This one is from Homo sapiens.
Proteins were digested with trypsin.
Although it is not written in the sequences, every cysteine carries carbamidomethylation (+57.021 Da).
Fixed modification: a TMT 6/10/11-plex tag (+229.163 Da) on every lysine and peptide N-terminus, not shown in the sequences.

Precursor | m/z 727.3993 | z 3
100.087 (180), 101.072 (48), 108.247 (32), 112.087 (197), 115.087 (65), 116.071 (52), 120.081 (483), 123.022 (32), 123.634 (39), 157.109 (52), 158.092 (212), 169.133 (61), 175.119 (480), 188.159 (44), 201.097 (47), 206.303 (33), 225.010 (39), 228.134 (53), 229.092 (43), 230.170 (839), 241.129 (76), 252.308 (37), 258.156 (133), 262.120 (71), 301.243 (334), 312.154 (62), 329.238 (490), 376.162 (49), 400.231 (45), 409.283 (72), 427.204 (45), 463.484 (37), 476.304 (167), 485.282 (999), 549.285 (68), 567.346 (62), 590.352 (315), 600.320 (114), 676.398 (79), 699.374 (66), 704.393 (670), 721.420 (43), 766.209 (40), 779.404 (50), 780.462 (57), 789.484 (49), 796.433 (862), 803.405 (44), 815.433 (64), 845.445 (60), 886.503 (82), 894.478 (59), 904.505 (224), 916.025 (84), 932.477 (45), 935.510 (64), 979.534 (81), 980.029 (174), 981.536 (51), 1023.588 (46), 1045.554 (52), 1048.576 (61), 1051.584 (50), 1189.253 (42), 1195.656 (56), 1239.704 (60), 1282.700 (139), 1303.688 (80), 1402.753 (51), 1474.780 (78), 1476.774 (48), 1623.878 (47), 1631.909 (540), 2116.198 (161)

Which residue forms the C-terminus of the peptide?
R, arginine.

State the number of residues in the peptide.
It has 16 residues.

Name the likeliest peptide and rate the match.
VFNNISFLRPVDVQM[Oxidation]R (prob. 99%)

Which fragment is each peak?
175.119 (y1), 549.285 (y4), 1476.774 (y12), 329.238 (b1), 476.304 (b2), 590.352 (b3), 704.393 (b4), 904.505 (b6), 1051.584 (b7), 1631.909 (b12), 157.109 (y1-H2O), 158.092 (y1-NH3), 258.156 (y2-CH4SO), 485.282 (y4-CH4SO), 699.374 (y6-CH4SO), 796.433 (y7-CH4SO), 886.503 (b6-H2O), 301.243 (a1), 676.398 (a4), 1023.588 (a7), 312.154 (int. PVD), 376.162 (int. FNN), 101.072 (Q immonium), 112.087 (R-NH3 immonium), 120.081 (F immonium), 230.170 (whole tag)